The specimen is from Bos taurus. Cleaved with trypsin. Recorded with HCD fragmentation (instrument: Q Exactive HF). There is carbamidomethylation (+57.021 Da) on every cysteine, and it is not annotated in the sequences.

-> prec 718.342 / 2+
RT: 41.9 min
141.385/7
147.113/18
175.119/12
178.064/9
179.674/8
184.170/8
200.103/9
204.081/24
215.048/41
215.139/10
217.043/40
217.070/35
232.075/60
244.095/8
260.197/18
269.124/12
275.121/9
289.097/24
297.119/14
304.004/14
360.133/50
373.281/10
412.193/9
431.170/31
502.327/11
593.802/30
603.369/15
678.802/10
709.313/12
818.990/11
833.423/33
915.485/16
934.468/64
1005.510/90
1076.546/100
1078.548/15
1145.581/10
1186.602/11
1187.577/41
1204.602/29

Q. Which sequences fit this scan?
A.
* ACQAATDDTELLK	99%

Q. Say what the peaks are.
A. 147.113 is y1; 260.197 is y2; 373.281 is y3; 502.327 is y4; 603.369 is y5; 833.423 is y7; 934.468 is y8; 1005.510 is y9; 1076.546 is y10; 1204.602 is y11; 232.075 is b2; 360.133 is b3; 431.170 is b4; 1186.602 is y11-H2O; 1187.577 is y11-NH3; 593.802 is y11-H2O 2+; 204.081 is a2; 200.103 is int QA; 289.097 is int CQ

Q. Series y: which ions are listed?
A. y1, y2, y3, y4, y5, y7, y8, y9, y10 and y11.